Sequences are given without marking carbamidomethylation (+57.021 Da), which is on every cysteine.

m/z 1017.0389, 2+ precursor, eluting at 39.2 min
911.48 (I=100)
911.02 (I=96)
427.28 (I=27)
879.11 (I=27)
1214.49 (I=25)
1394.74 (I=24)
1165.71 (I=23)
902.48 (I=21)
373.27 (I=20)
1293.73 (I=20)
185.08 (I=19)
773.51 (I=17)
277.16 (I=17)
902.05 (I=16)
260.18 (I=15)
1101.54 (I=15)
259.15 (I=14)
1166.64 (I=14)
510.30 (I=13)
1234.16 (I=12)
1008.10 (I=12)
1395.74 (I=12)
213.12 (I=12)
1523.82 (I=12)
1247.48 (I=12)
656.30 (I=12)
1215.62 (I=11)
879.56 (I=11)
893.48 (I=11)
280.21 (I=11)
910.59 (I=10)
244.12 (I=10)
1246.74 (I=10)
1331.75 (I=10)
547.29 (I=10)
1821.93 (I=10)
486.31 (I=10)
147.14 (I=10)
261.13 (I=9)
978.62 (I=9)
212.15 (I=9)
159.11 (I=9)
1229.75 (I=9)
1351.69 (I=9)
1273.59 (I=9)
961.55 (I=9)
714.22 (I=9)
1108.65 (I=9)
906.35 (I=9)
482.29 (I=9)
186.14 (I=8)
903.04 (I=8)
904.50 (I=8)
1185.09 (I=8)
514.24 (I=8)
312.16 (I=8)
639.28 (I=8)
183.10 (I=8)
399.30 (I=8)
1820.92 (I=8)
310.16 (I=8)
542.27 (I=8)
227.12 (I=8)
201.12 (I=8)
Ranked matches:
  IVPSLETQGM(ox)GMSAEILLK [98%]
Calculated mass: 2032.0585 Da | Matched intensity: 43% | Cleavages seen: 14 of 18 | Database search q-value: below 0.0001 | Species: Nitrosopumilus maritimus
Labelled peaks: {"y1": 147.14, "y2": 260.18, "y3": 373.27, "y4": 486.31, "y7": 773.51, "y8": 904.50, "y9": 961.55, "y10": 1108.65, "y11": 1165.71, "y12": 1293.73, "y13": 1394.74, "y14": 1523.82, "y17": 1820.92, "y17^2": 911.02, "b2": 213.12, "b3": 310.16, "b5": 510.30, "b6": 639.28, "a2": 185.08, "a5": 482.29, "a11": 1101.54, "precursor-18^2": 1008.10, "y11 isotope": 1166.64, "y13 isotope": 1395.74, "y17 isotope": 1821.93}

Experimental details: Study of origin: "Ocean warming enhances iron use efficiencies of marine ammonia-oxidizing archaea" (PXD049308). The analysed material came from Nitrosopumilus maritimus SCM1. Experimental condition: strain: SCM1; material: whole cells; medium: trace metal clean medium with 1 mM ammonia. Protein cleavage by trypsin. Tandem mass spectra were obtained on Orbitrap Fusion. The fragment scans are low resolution (about ±0.5 m/z).